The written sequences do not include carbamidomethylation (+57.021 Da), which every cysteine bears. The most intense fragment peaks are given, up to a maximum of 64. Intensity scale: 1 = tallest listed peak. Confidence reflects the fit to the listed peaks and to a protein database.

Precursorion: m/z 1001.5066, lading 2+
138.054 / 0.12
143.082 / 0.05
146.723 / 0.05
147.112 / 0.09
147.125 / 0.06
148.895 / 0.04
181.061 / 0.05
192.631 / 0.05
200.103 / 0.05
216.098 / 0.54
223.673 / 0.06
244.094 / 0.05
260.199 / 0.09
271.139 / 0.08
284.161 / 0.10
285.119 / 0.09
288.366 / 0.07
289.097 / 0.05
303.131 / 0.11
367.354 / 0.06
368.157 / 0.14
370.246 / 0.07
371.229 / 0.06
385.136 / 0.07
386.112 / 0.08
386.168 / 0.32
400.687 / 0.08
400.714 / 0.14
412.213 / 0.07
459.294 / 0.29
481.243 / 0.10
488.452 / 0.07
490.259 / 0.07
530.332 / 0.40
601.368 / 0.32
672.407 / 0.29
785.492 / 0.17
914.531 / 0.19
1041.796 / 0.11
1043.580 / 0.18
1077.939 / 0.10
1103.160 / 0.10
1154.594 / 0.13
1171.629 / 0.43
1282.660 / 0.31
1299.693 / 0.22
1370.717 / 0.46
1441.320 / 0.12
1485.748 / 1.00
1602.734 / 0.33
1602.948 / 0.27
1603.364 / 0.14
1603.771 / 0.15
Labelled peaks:
147.112,y1 +K
260.199,y2 +L
459.294,y4 +AQ
530.332,y5 +A
601.368,y6 +A
672.407,y7 +A
785.492,y8 +L
914.531,y9 +E
1043.580,y10 +E
1171.629,y11 +Q
1299.693,y12 +Q
1370.717,y13 +A
1485.748,y14 +D
216.098,b2 +SQ
303.131,b3 +S
370.246,y3-H2O
371.229,y3-NH3
1154.594,y11-NH3
1282.660,y12-NH3
285.119,b3-H2O
386.168,b4-H2O
143.082,int. AA
200.103,int. AQ
271.139,int. AAQ
Possible identities:
* SQSTIDAQQEELAAAAQLK - confident
Modified residues: none
Formula: C83H140N24O33
Monoisotopic mass: 2001.0015 Da
Error: -1.4 ppm
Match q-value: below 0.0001
Source protein: MFS domain-containing protein (A0A3Q0KP03)
Location: 460-478
Species: Schistosoma mansoni
Neutral mass: 2000.999 Da
Order taken from the database: S1-Q2, T4-I5, A16-Q17

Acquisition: In terms of species, the sample is from Schistosoma mansoni. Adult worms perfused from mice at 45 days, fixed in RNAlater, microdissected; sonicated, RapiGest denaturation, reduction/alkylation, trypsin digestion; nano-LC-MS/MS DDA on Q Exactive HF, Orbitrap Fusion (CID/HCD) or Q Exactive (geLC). Conditions of this sample: material: esophageal fragment; time: adult, 45 days after mouse infection. Digestion: trypsin.